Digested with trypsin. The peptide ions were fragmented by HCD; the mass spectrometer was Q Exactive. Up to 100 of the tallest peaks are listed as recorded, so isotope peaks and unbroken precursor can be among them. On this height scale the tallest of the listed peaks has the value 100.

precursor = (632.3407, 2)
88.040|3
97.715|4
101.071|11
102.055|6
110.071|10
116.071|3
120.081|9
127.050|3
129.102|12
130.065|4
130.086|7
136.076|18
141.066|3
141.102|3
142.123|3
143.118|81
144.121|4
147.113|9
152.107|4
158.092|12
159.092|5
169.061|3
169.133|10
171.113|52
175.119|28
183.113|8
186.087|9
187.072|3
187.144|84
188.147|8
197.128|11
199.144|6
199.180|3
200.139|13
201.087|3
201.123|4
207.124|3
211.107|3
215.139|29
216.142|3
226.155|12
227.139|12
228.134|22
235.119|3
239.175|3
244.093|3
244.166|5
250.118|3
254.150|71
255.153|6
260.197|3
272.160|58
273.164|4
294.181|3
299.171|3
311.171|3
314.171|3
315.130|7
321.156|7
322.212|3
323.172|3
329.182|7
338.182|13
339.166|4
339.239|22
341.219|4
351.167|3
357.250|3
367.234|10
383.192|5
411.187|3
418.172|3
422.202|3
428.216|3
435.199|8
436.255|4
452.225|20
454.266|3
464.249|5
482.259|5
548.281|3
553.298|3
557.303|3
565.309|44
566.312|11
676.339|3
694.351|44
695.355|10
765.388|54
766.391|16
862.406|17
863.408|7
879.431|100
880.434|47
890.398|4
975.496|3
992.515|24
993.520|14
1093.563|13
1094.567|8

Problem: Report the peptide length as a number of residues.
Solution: Number of residues: 11.

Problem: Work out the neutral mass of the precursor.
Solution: The value is 1262.667 Da, the product of (m/z − 1.00728) and 2.

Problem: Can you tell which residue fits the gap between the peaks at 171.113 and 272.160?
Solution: A difference of 101.047 is observed; it matches threonine (T), residue mass 101.048.

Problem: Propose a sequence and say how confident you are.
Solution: GLTLNAELNYR 99%

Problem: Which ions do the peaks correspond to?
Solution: {"175.12": "y1", "338.18": "y2", "452.23": "y3", "565.31": "y4", "694.35": "y5", "765.39": "y6", "879.43": "y7", "992.52": "y8", "1093.56": "y9", "171.11": "b2", "272.16": "b3", "158.09": "y1-NH3", "321.16": "y2-NH3", "435.20": "y3-NH3", "548.28": "y4-NH3", "676.34": "y5-H2O", "339.17": "y5-NH3++", "862.41": "y7-NH3", "975.50": "y8-NH3", "254.15": "b3-H2O", "367.23": "b4-H2O", "482.26": "b5-NH3", "553.30": "b6-NH3", "143.12": "a2", "244.17": "a3", "186.09": "internal-NA", "187.14": "internal-LT-CO", "197.13": "internal-LT-H2O", "200.14": "internal-LN-CO", "201.09": "internal-AE", "215.14": "internal-LT", "228.13": "internal-LN", "299.17": "internal-LNA", "311.17": "internal-TLN-H2O", "314.17": "internal-AEL", "315.13": "internal-NAE", "329.18": "internal-TLN", "428.22": "internal-LNAE", "102.06": "imm(E)", "136.08": "imm(Y)", "144.12": "a2 isotope", "188.15": "internal-LT-CO isotope", "216.14": "internal-LT isotope", "255.15": "b3-H2O isotope", "273.16": "b3 isotope", "566.31": "y4 isotope", "695.36": "y5 isotope", "766.39": "y6 isotope", "863.41": "y7-NH3 isotope", "880.43": "y7 isotope", "993.52": "y8 isotope", "1094.57": "y9 isotope"}

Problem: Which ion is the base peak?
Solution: The m/z 879.431 peak is y7, meaning the last 7 residues (NAELNYR), charge 1+.

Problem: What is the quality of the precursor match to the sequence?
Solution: Taking 632.3382 as the calculated m/z, the error equals +3.9 ppm.

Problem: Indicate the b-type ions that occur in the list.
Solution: b2 and b3.